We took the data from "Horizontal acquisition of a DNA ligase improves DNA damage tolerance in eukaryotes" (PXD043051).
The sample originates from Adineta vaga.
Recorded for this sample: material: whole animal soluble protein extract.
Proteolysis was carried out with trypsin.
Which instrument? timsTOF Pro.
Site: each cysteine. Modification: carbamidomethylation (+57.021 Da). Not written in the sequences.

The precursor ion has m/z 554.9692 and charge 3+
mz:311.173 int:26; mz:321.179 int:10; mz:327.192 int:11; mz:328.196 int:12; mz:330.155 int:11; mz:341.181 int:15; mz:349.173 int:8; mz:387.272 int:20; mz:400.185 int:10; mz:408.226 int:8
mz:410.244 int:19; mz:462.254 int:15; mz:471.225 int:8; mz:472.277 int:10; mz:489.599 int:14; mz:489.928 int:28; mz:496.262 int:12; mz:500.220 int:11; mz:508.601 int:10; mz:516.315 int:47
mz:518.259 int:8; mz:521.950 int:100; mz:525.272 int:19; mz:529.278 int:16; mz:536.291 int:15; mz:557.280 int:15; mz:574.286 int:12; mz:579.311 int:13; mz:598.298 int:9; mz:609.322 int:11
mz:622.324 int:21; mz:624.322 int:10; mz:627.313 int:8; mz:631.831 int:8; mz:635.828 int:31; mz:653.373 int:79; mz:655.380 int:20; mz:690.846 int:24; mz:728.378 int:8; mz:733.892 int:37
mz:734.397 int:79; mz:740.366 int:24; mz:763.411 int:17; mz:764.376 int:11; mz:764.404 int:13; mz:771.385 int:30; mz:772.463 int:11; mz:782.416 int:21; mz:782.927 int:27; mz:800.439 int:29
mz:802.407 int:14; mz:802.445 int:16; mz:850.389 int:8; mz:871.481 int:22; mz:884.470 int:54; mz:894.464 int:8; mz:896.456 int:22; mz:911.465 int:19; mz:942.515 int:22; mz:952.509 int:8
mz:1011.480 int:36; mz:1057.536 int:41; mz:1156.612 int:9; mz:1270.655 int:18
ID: VPPVNVDAAFHELVR, 0.99
Modifications: none
Theoretical neutral mass: 1661.8889 Da
Precursor mass error: -1.9 ppm
Cleavages seen: 11 of 14
Measured neutral mass: 1661.886 Da
Order taken from the database: P3-V4, L13-R15
Identified fragments:
mz,ion
521.950,y14+++
653.373,y5
516.315,y4
1057.536,y9
733.892,y13++
635.828,y11++
800.439,y6
311.173,internal PVN
942.515,y8
871.481,y7
782.416,y14++
622.324,internal PPVNVD
387.272,y3
1270.655,y11
529.278,y9++
489.599,y13+++
327.192,y5++
400.185,internal NVDA
1156.612,y10
627.313,y11-NH3++
408.226,internal PPVN